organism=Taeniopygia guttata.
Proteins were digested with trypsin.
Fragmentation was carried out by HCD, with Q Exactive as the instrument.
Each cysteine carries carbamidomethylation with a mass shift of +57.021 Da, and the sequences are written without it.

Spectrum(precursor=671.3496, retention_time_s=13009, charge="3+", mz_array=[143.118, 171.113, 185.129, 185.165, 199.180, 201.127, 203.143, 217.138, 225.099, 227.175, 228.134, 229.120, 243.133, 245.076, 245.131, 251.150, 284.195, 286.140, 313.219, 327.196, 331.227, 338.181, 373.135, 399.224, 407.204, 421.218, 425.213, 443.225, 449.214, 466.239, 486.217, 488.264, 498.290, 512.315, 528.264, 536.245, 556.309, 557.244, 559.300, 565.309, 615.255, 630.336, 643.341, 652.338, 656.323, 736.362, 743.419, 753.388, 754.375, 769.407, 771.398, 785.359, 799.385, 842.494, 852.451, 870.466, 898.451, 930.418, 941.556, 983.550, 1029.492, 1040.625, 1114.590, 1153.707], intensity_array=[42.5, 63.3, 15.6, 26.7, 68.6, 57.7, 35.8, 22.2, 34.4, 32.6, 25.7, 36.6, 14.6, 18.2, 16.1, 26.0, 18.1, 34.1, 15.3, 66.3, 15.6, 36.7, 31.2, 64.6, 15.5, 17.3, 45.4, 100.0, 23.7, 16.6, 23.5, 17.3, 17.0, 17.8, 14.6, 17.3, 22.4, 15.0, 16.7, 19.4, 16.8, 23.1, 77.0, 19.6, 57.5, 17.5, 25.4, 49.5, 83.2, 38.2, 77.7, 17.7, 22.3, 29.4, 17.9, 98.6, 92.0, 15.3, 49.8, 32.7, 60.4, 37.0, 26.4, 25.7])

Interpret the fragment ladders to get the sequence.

The uncharged mass of the precursor at m/z 671.3496 (3+) is 2011.027 Da.

Here is the y series, read from the C-terminus and starting from water plus a proton (19.018):
y? 443.225: +424.207 = a gap, not read here
y? 556.309: +113.084 = L/I
y? 643.341: +87.032 = S
y? 771.398: +128.057 = Q
y? 870.466: +99.068 = V
y? 983.550: +113.084 = L/I
y? 1114.590: +131.040 = M
MH+ exceeds the last y ion by 897.44, corresponding to a gap, not read here

b series, read from the N-terminus, starting from a proton (1.007):
b2 171.113: +170.106 = a gap that may be A + V, or G + L/I (this step gives no order)
b3 284.195: +113.082 = L/I
b4 399.224: +115.029 = D
b5 528.264: +129.040 = E
b6 656.323: +128.059 = Q
b7 769.407: +113.084 = L/I
b8 898.451: +129.044 = E
b9 1029.492: +131.041 = M

These steps get as far as [170.106]LDEQLEMLVQSL[424.207], leaving the gaps open. L = Leu or Ile.

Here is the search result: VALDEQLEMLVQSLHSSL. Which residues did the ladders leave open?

- VA: calculated 170.106, observed 170.106
- HSSL: calculated 424.207, observed 424.207
Total: 2011.030 Da calculated, 2011.027 Da from the precursor.

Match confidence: 0.99
Fragment annotation:
143.118 a2
171.113 b2
185.129 int(AL)
217.138 int(ML-CO)
225.099 int(HS)
228.134 int(VQ)
229.120 int(LD)
243.133 int(LE)
245.076 int(DE)
245.131 int(ML)
251.150 int(LH)
284.195 b3
338.181 int(SLH)
373.135 int(DEQ)
399.224 b4
425.213 y4-H2O
443.225 y4
466.239 int(QSLH)
486.217 int(LDEQ)
528.264 b5
556.309 y5
643.341 y6
656.323 b6
753.388 y7-H2O
754.375 y7-NH3
769.407 b7
771.398 y7
852.451 y8-H2O
870.466 y8
898.451 b8
983.550 y9
1029.492 b9
1114.590 y10